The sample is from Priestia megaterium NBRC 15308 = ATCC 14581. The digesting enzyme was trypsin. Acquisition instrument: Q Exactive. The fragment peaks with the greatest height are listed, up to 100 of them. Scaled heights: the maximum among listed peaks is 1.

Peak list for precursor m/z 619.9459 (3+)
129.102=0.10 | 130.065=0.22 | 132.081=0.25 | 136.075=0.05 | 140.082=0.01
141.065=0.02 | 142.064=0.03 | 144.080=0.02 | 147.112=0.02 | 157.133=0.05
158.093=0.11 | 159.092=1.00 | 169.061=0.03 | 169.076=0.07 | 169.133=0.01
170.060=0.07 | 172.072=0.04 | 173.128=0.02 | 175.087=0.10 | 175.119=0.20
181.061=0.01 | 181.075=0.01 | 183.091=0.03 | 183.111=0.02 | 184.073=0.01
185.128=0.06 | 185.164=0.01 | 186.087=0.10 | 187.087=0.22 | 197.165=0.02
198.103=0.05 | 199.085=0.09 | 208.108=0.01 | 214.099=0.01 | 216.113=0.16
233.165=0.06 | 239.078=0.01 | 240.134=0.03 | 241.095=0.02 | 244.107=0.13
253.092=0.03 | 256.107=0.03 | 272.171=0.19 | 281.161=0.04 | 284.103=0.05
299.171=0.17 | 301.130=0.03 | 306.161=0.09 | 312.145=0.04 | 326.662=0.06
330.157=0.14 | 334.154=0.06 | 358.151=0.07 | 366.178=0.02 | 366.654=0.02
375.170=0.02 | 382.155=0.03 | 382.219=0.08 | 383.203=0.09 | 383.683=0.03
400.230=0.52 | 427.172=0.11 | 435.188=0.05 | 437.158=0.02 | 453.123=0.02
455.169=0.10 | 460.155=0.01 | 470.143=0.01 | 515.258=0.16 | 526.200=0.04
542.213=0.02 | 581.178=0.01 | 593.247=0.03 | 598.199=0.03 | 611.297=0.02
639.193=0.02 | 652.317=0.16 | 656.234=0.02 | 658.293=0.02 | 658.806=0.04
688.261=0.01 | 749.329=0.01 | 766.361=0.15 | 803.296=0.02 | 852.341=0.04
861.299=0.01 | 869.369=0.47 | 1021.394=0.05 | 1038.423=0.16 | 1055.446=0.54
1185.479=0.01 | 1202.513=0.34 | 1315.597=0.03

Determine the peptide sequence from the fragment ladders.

The 3+ precursor ion, m/z 619.9459, has neutral mass 1856.816 Da.

y series, reading in from the C-terminus, initial value water plus a proton (19.018):
y1 175.119: +156.101 = R
y2 272.171: +97.052 = P
y3 400.230: +128.059 = Q
y4 515.258: +115.028 = D
y5 652.317: +137.059 = H
y6 766.361: +114.044 = N
y7 869.369: +103.008 = C
y8 1055.446: +186.077 = W
y9 1202.513: +147.067 = F
y10 1315.597: +113.084 = L/I
From: last y ion; to: whole peptide (MH+); difference: 542.23 = a gap, left open

In the b series, reading runs from the N-terminus and begins at a proton (1.007):
b 172.072: +171.065 = maybe G + N; order not shown
b 358.151: +186.079 = W

Between the cleavages of b 358.151 and y 1315.597, by the precursor mass: 185.08 = maybe A + N, or G + Q; order not shown

Together the steps give <gap 171.065>W<gap 185.08>LFWCNHDQPR, with each open stretch written as its mass. L stands for leucine or isoleucine, which have the same mass.

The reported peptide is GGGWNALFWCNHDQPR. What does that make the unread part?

171.065 = GGG (calculated 171.064)
185.08 = NA (calculated 185.080)
Its calculated mass is 1856.817 Da, and the precursor gives 1856.816.

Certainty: 99%
Marked peaks: 157.133 [internal AL-CO], 158.093 [y1-NH3], 159.092 [Imm-W], 172.072 [b3], 175.119 [y1], 185.128 [internal AL], 186.087 [internal NA], 216.113 [internal GW-CO], 244.107 [internal GW], 253.092 [internal HD], 272.171 [y2], 299.171 [internal NAL], 301.130 [internal WN], 306.161 [internal FW-CO], 326.662 [y5^2], 330.157 [a4], 334.154 [internal FW], 358.151 [b4], 375.170 [y6-NH3^2], 382.219 [y3-H2O], 383.203 [y3-NH3], 383.683 [y6^2], 400.230 [y3], 435.188 [y7^2], 455.169 [b5-NH3], 470.143 [internal CNHD], 515.258 [y4], 526.200 [b6-NH3], 593.247 [y9-NH3^2], 652.317 [y5], 749.329 [y6-NH3], 766.361 [y6], 852.341 [y7-NH3], 869.369 [y7], 1038.423 [y8-NH3], 1055.446 [y8], 1185.479 [y9-NH3], 1202.513 [y9], 1315.597 [y10]